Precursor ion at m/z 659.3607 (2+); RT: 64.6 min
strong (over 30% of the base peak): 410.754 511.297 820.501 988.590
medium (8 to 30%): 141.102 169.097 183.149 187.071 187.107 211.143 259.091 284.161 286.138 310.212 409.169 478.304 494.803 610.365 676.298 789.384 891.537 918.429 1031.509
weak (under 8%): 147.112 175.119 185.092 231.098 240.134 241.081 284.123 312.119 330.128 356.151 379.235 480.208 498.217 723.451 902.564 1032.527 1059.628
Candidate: EEAPAPLVPPAAR
Estimated confidence: 99%
Error: -1.5 ppm; Backbone bonds with an ion: 8 of 12; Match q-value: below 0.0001; Precursor neutral mass: 1316.707 Da; Residues whose order the peaks leave open: P9-A12
Peak labels: 511.297 y5, 820.501 y8, 410.754 y8++, 988.590 y10, 610.365 y6, 211.143 int PL, 169.097 int AP, 259.091 b2, 310.212 int PLV, 409.169 b4-H2O, 891.537 y9, 141.102 int AP-CO, 183.149 int PL-CO, 494.803 y10++, 478.304 int PAPLV, 175.119 y1, 241.081 b2-H2O, 723.451 y7, 312.119 b3-H2O, 231.098 a2, 330.128 b3, 379.235 int PAPL, 480.208 b5-H2O, 240.134 int APA, 498.217 b5, 1059.628 y11

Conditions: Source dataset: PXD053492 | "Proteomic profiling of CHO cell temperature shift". In terms of species, the sample is from Cricetulus griseus. Sample details: strain: CHO-K1 (monoclonal antibody producing); material: cells; medium: SFM-II; treatment: temperature shift to 31 °C. Proteolysis: trypsin. Instrument: Orbitrap Eclipse (fragmentation by HCD).